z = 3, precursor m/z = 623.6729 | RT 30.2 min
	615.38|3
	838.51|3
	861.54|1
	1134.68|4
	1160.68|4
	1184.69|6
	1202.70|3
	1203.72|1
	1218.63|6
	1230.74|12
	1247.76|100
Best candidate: DGHKVIMSLQQKDLRT (prob. 60%); none of these (prob. 40%)
Annotation: nothing assigned

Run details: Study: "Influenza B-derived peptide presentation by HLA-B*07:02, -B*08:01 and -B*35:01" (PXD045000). Source organism: Homo sapiens. Sample details: strain: C1R.B*07:02; material: B-lymphoblastoid cells; genotype: transfected with HLA-B*07:02; treatment: uninfected; extract: HLA class I peptides immunopurified with W6/32 antibody; fraction: pool 5. Which protease was used? None; the peptides were measured undigested. Instrument used: Q Exactive.